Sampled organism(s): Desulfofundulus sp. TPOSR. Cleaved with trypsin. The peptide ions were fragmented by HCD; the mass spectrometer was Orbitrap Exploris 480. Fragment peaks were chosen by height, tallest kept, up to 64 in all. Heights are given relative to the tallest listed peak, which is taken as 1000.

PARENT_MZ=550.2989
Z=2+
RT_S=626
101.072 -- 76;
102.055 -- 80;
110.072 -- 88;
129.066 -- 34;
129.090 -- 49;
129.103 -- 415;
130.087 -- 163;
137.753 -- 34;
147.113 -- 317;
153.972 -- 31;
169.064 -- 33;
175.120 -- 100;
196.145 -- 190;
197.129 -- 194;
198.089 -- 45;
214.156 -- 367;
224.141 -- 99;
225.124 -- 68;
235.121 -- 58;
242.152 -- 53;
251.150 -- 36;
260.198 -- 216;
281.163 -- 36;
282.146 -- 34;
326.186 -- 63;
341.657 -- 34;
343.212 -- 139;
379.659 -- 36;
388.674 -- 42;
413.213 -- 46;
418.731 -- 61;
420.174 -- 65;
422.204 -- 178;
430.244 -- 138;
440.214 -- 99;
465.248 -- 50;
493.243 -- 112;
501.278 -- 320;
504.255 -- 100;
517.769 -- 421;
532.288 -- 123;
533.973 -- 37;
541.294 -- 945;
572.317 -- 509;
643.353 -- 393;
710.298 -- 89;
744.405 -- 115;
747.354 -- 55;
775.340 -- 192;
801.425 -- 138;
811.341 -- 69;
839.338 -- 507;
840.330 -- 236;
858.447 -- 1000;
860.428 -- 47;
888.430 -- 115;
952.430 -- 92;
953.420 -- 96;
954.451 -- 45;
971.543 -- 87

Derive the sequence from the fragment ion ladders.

The uncharged mass of the precursor at m/z 550.2989 (2+) is 1098.583 Da.

y ions in order from the C-terminus, measured from water plus a proton (19.018):
y1 175.120: +156.102 = R
y3 343.212: +168.092 = maybe A + P; order not shown
y4 430.244: +87.032 = S
y5 501.278: +71.034 = A
y6 572.317: +71.039 = A
y7 643.353: +71.036 = A
y8 744.405: +101.052 = T
y9 801.425: +57.020 = G
y10 858.447: +57.022 = G
y11 971.543: +113.096 = L/I
Last y ion to MH+: 128.05 = Q

Together the steps give QLGGTAAAS{168.092}R, with each open stretch written as its mass. Each L may be isoleucine.

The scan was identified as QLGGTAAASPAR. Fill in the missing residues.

PA accounts for the 168.092 gap (calc. 168.090).
Its calculated mass is 1098.578 Da, and the precursor gives 1098.583.

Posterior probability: 99%
Fragment ions:
mz,ion
101.072,a1
175.120,y1
214.156,a2
224.141,b2-H2O
225.124,b2-NH3
242.152,b2
281.163,b3-H2O
282.146,b3-NH3
326.186,y3-NH3
343.212,y3
413.213,y4-NH3
430.244,y4
440.214,b5-NH3
501.278,y5
541.294,prec-H2O^2
572.317,y6
643.353,y7
744.405,y8
801.425,y9
858.447,y10
971.543,y11